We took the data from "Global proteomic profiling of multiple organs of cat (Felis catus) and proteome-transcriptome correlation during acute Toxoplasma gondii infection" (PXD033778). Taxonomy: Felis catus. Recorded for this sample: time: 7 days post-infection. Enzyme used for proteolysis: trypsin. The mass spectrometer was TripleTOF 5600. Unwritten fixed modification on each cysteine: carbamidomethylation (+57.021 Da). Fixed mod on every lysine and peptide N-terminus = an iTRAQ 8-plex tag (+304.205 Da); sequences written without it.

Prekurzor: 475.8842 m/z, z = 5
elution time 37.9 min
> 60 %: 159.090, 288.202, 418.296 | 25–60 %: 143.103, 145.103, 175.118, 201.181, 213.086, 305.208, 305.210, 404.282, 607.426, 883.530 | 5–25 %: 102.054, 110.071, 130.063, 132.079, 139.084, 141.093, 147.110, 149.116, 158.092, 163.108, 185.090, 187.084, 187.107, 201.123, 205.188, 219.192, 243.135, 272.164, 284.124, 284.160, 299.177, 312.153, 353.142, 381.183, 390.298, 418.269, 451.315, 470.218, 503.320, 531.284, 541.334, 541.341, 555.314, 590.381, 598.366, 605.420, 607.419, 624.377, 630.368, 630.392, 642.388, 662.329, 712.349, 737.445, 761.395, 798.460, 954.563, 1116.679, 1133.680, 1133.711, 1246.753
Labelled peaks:
mz,ion
175.118,y1 +R
607.419,y2 +K
418.269,y4 2+ +ID
503.320,y6 2+ +GL
1133.680,y7 +Q
418.296,b1 +L
630.368,b3 +PD
158.092,y1-NH3
1116.679,y7-NH3
798.460,b5-H2O
390.298,a1
312.153,internal PDV
102.054,imm. E
305.210,whole tag
Likeliest peptide: LPDVSALELQGLIDKR (0.90)
Mods: only the fixed ones
Chemical formula: C92[13C]14H183N27[15N]2O31
Calculated mass: 2374.4045 Da
Precursor mass error: -8.4 ppm
Cleavages seen: 7 of 15
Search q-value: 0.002
Protein match: Vitamin D-binding protein (GC, A0ABI7XRM3)
Location: 430-445
Species: Felis catus
Precursor neutral mass: 2374.385 Da